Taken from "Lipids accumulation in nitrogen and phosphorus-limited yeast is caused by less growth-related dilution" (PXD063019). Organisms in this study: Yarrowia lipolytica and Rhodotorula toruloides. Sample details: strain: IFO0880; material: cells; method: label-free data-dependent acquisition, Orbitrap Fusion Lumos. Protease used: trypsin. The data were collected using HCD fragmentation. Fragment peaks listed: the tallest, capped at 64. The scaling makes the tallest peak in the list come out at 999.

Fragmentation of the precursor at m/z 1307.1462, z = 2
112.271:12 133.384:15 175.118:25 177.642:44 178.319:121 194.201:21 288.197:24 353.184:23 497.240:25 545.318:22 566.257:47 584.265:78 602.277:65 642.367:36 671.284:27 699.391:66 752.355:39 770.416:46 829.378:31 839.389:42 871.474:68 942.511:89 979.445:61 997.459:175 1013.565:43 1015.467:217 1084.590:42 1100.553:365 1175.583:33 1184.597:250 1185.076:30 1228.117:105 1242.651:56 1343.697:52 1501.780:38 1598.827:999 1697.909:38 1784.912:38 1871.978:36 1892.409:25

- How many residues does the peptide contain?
  The peptide has 29 residues.

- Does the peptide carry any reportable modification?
  None.

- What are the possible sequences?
    SASPAPSGSSSVPGTTSAAAATAGPAWLR [0.99]

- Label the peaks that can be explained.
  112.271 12 unknown
133.384 15 unknown
175.118 25 y1
177.642 44 unknown
178.319 121 unknown
194.201 21 unknown
288.197 24 y2
353.184 23 internal SPAP
497.240 25 unknown
545.318 22 y4
566.257 47 unknown
584.265 78 unknown
602.277 65 unknown
642.367 36 y5
671.284 27 unknown
699.391 66 y6
752.355 39 unknown
770.416 46 y7
829.378 31 b10
839.389 42 unknown
871.474 68 y8
942.511 89 y9
979.445 61 unknown
997.459 175 b12-H2O
1013.565 43 y10
1015.467 217 b12
1084.590 42 y11
1100.553 365 y24^2
1175.583 33 y26-H2O^2
1184.597 250 y26^2
1185.076 30 unknown
1228.117 105 y27^2
1242.651 56 y13
1343.697 52 y14
1501.780 38 y16
1598.827 999 y17
1697.909 38 y18
1784.912 38 y19
1871.978 36 y20
1892.409 25 unknown

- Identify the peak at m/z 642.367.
  Identity of m/z 642.367: y5 - the last 5 residues (PAWLR), charge 1+.

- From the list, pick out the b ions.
  b10 and b12.

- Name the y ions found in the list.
  y1, y2, y4, y5, y6, y7, y8, y9, y10, y11, y13, y14, y16, y17, y18, y19, y20, y24, y26 and y27.